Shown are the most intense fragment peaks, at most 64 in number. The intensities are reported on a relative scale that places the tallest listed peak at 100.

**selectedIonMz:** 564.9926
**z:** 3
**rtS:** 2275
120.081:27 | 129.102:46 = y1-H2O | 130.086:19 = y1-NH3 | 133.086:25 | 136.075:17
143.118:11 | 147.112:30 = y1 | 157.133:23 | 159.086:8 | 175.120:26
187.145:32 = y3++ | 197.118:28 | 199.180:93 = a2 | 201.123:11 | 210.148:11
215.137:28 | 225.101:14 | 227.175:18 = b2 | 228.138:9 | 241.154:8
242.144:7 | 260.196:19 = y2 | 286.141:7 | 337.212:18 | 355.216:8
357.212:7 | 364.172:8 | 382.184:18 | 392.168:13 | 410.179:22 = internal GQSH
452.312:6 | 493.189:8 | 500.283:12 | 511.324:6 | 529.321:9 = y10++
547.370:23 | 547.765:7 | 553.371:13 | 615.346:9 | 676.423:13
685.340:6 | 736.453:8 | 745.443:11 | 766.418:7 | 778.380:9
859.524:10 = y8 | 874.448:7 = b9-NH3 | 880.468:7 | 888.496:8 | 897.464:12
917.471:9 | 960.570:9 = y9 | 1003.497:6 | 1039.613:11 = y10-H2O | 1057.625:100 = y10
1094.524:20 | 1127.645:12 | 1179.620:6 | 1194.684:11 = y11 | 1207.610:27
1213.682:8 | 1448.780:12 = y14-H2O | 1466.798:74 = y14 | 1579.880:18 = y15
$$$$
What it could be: {"LIGQSHPTGLTTNLLK": "99%"}
Modified residues: none
Precursor error: -0.6 ppm
Bonds covered: 9 of 15
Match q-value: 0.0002
Measured neutral mass: 1691.956 Da
Residues the ladder does not order: G3-S5, G9-N13

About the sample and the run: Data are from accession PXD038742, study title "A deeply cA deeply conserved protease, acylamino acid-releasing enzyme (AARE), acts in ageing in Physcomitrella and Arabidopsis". The study examines the role of acylamino acid-releasing enzymes (AARE), proteases acting on oxidized proteins, in plant ageing in the moss Physcomitrella and in Arabidopsis. Proteomics here covers immunoprecipitations of Citrine-tagged PpAARE isoforms from Physcomitrella protonema to identify the tagged protein and its interaction partners, including other AARE isoforms. The proteins had been digested by trypsin. For these measurements the instrument was Q Exactive.